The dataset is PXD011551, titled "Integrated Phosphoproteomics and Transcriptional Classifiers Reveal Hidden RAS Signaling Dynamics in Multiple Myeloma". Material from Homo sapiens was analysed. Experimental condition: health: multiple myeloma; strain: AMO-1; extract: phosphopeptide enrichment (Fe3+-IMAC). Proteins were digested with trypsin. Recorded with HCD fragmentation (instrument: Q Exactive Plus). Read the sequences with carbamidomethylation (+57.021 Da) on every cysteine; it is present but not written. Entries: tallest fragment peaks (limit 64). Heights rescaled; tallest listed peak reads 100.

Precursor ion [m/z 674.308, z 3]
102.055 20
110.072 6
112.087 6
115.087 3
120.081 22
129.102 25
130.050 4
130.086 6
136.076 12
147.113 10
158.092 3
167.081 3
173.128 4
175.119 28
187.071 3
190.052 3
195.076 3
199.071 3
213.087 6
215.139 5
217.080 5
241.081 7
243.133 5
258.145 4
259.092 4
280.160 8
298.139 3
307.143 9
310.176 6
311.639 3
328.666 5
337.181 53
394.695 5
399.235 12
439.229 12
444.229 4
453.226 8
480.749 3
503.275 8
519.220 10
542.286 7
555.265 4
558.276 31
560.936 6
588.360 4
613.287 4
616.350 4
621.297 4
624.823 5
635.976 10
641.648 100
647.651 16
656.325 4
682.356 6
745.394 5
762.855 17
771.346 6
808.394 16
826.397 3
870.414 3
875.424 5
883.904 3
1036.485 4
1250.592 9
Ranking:
1) IERPGEGS[+79.9663]PMVDNPMRR: 0.99
Chemical formula: C79H134N27O29PS2; Monoisotopic mass: 2019.9020 Da; Intensity explained: 58%; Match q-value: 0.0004; Protein's organism: Homo sapiens; Precursor neutral mass: 2019.902 Da
Ions assigned: [(102.055, "imm(E)"), (112.087, "imm(R-NH3)"), (158.092, "y1-NH3"), (175.119, "y1"), (187.071, "internal GE"), (215.139, "a2"), (243.133, "b2"), (280.160, "y4^2"), (328.666, "y5-NH3^2"), (337.181, "y5^2"), (394.695, "y6^2"), (399.235, "b3"), (444.229, "y7^2"), (453.226, "b9-H3PO4^2"), (542.286, "y4-NH3"), (558.276, "y9^2"), (621.297, "y11-H3PO4^2"), (641.648, "precursor-H3PO4^3"), (656.325, "y5-NH3"), (682.356, "b6"), (762.855, "y14-H3PO4^2"), (808.394, "b8-H3PO4"), (1036.485, "b10-H3PO4"), (1250.592, "b12-H3PO4")]